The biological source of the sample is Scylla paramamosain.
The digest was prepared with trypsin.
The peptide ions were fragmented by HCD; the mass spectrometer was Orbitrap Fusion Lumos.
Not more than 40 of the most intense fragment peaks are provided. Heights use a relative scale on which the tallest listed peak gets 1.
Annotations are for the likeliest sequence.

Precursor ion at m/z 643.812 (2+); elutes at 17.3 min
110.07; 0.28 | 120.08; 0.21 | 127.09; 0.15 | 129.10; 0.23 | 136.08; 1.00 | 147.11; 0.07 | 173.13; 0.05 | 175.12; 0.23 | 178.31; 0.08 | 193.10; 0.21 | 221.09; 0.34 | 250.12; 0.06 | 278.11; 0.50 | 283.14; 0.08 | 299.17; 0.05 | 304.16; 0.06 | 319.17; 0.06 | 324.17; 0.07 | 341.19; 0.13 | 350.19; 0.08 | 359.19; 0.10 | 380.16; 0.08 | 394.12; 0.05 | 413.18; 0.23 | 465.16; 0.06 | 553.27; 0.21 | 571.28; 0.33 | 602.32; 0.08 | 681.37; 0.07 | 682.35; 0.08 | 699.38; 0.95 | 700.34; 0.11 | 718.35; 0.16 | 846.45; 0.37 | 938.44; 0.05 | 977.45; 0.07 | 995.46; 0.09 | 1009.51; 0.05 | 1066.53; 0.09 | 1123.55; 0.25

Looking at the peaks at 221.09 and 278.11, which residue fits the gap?
Gap 57.02: glycine (G), residue mass 57.02.

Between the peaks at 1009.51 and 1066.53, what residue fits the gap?
Delta = 57.02; match: glycine (G) (residue mass 57.02).

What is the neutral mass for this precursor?
Applying (m/z − 1.00728) × 2 yields 1285.609 Da.

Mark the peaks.
- y1, 147.11
- y3, 359.19
- y5, 602.32
- y6, 699.38
- y6++, 350.19
- y7, 846.45
- y8, 1009.51
- y9, 1066.53
- y10, 1123.55
- b2, 221.09
- b3, 278.11
- y1-H2O, 129.10
- y6-H2O, 681.37
- y6-NH3, 682.35
- y10-H2O++, 553.27
- a2, 193.10
- a3, 250.12
- int(PSR), 341.19
- imm. F, 120.08
- imm. Y, 136.08

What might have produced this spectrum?
YGGYFPSRPDK (firm)

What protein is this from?
Tyrosinase copper-binding domain-containing protein (O3P69_015327, A0AAW0T3R8), residues 287 to 297.

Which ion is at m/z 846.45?
Identity of m/z 846.45: y7 - the last 7 residues (FPSRPDK), charge 1+.

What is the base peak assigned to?
Ion: imm. Y. m/z: 136.08. Corresponds to the immonium ion of tyrosine.

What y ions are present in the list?
y1, y3, y5, y6, y7, y8, y9 and y10.